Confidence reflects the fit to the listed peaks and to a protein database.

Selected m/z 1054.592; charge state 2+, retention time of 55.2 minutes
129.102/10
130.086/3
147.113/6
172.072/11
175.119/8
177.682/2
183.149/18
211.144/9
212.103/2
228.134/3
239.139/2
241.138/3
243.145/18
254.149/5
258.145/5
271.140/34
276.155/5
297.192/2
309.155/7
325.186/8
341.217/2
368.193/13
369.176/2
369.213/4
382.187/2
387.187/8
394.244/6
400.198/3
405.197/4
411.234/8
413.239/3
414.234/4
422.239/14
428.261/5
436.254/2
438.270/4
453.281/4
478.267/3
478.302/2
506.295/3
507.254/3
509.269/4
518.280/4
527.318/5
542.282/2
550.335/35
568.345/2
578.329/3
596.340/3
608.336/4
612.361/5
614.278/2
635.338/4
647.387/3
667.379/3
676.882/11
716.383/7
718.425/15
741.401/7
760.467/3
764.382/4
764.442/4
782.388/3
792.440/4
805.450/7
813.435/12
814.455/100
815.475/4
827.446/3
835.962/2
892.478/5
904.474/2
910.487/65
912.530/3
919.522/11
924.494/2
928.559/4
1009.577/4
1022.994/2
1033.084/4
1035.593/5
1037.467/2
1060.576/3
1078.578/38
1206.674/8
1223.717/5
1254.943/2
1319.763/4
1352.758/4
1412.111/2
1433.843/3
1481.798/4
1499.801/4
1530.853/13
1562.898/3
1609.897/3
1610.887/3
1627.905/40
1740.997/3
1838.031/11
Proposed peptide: (carb)-AGVPLPPNLKPAPPPTIEEK [99%]
Molecular formula: C97H158N24O28; Protein match: Protein SON (SON, P18583); Organism: Homo sapiens; Neutral mass: 2107.169 Da; Order not fixed by the main ion series: A1-G2, P7-N8, P11-A12, P15-T16
Assignments:
mz,ion
147.113,y1
276.155,y2
405.197,y3
518.280,y4
716.383,y6
813.435,y7
910.487,y8
1078.578,y10
1206.674,y11
1319.763,y12
1530.853,y14
1627.905,y15
814.455,y15(2+)
1740.997,y16
1838.031,y17
919.522,y17(2+)
172.072,b2
271.140,b3
368.193,b4
578.329,b6
129.102,y1-18
130.086,y1-17
258.145,y2-18
387.187,y3-18
892.478,y8-18
1060.576,y10-18
1609.897,y15-18
1610.887,y15-17
805.450,y15-18(2+)
243.145,a3
550.335,a6
183.149,internal-PL-28
211.144,internal-PL
212.103,internal-PN
228.134,internal-NL
254.149,internal-GVP
297.192,internal-KPA
309.155,internal-PPN
325.186,internal-PNL
394.244,internal-KPAP
422.239,internal-LPPN
453.281,internal-PNLK
506.295,internal-PPPTI
635.338,internal-PPPTIE
647.387,internal-PPNLKP

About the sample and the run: The sample material stems from Homo sapiens. Sample conditions: clinical group: histologically normal; time: adult; material: CD4+ T cells; extract: basic reversed-phase peptide fractionation; method: basic reversed-phase fractionation, LTQ Orbitrap Elite; fraction: 21. For digestion, trypsin was used. Fragmented by HCD.